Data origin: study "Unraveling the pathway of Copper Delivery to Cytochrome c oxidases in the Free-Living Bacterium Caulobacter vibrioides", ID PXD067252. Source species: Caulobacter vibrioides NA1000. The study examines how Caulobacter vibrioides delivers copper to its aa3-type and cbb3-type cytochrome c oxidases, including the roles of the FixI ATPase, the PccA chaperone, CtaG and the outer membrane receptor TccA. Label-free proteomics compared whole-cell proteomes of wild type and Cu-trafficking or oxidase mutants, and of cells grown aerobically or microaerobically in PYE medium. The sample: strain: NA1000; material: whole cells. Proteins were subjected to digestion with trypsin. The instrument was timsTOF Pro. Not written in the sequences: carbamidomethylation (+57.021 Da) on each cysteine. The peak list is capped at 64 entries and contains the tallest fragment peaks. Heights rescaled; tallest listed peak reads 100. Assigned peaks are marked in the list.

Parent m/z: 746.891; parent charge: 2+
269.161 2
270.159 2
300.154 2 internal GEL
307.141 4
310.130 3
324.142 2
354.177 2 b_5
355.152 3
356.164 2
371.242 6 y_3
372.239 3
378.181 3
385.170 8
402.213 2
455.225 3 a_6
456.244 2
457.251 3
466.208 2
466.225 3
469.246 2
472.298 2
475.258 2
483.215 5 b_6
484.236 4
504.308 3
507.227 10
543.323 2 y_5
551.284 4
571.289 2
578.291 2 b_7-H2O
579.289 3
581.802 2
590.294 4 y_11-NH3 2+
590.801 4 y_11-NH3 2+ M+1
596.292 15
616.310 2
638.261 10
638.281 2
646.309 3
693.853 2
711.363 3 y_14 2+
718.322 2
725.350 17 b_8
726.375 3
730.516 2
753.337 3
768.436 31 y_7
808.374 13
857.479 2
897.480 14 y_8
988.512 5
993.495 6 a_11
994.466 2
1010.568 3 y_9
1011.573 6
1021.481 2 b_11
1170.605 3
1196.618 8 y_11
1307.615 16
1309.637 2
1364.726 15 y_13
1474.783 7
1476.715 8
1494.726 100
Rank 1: AGPAGELEPQATPVR
Conf.: fairly confident, 90%
Competing matches: AGPADALEPQATPVR (doubtful, 5%)
Modifications: none | Formula: C64H105N19O22 | Calculated monoisotopic mass: 1491.7682 Da | Intensity explained: 31% | Bonds covered: 10 of 14 | Order not fixed by the main ion series: P3-A4, P9-Q10, P13-R15